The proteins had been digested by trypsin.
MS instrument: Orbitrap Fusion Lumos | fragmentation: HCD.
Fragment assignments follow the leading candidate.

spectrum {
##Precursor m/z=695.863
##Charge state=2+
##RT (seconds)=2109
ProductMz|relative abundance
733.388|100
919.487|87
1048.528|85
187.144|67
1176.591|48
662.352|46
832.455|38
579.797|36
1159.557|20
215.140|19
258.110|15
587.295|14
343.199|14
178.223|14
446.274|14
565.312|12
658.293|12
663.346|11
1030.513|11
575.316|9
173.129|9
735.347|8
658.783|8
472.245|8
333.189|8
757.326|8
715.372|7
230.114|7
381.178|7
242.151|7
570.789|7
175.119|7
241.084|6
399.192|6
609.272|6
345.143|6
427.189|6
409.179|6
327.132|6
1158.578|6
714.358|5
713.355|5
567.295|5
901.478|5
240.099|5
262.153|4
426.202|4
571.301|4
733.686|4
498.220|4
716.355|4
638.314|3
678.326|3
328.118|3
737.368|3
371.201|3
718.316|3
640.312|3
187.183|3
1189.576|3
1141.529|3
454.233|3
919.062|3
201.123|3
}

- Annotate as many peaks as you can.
  y1 +R = 175.119; y2 +S = 262.153; y3 +A = 333.189; y4 +L = 446.274; y5 +E = 575.316; y6 +S = 662.352; y7 +A = 733.388; y8 +V = 832.455; y9 +S = 919.487; y10 +E = 1048.528; y11 +Q = 1176.591; b2 +TL = 215.140; b3 +Q = 343.199; b4 +E = 472.245; y7-H2O = 715.372; y7-NH3 = 716.355; y9-H2O = 901.478; y10-H2O = 1030.513; y11-H2O = 1158.578; y11-NH3 = 1159.557; y11-H2O(2+) = 579.797; b4-H2O = 454.233; a2 = 187.144; internal QE-CO = 230.114; internal QE-H2O = 240.099; internal LQ = 242.151; internal QE = 258.110; internal QES-H2O = 327.132; internal QES = 345.143

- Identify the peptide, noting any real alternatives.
  TLQESVASELASR (confidence 0.99)

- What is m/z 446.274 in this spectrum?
  m/z 446.274 is identified as y4, representing the last 4 residues (LASR), charge 1+.

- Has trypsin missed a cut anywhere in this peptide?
  Missed cleavages: none.